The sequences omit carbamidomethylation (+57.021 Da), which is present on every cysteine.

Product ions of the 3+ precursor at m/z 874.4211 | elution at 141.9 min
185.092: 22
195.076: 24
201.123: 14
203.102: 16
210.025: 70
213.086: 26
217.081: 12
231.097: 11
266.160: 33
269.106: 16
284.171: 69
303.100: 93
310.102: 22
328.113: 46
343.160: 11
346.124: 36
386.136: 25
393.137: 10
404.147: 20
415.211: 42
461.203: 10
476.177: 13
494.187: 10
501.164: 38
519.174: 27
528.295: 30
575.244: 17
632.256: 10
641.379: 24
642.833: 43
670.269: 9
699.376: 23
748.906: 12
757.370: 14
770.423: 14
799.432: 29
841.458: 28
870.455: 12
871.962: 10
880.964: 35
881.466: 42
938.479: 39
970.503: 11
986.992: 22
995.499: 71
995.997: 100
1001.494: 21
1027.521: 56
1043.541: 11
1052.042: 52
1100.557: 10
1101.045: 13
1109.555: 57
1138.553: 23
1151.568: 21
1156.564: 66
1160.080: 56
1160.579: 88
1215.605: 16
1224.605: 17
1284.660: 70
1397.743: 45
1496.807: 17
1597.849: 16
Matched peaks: y17++ M+1 at 995.997 | b2 at 303.100 | y20++ M+1 at 1160.579 | y17++ at 995.499 | y11 at 1284.660 | y2 at 284.171 | y10 at 1156.564 | y19++ at 1109.555 | y9 at 1027.521 | y20++ at 1160.080 | y18++ at 1052.042 | ETD-H2O internal at 328.113 | y12 at 1397.743 | y11++ at 642.833 | y3 at 415.211 | y15++ M+1 at 881.466 | y16++ at 938.479 | b4-H2O at 501.164 | ETD internal at 346.124 | y15++ at 880.964 | y2-H2O at 266.160 | y4 at 528.295 | y14++ at 799.432 | y7 at 841.458 | b4 at 519.174 | ET-H2O internal at 213.086 | b3-H2O at 386.136 | y5 at 641.379 | y12++ at 699.376 | y10-H2O at 1138.553 | y17-NH3++ at 986.992 | y20-NH3++ at 1151.568 | b3 at 404.147 | y21++ at 1224.605 | y13 at 1496.807 | ET-CO internal at 203.102 | MH internal at 269.106 | y21-H2O++ at 1215.605 | y14 at 1597.849 | y6 at 770.423 | TV internal at 201.123 | y19-NH3++ at 1101.045 | TD internal at 217.081 | y13++ at 748.906 | y8 at 970.503 | ET internal at 231.097 | DLN internal at 343.160 | b5 at 632.256 | y19-H2O++ at 1100.557 | NDY internal at 393.137 | NDYT internal at 494.187 | y15-H2O++ at 871.962
Candidates, best first:
1. (ac)-METDLNDYTVIKEGEAEILMHK: 99%
PTMs: acetylation on the N-terminus; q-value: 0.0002; Precursor neutral mass: 2620.241 Da

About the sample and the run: Protease used: trypsin. Tandem mass spectra were obtained on Q Exactive.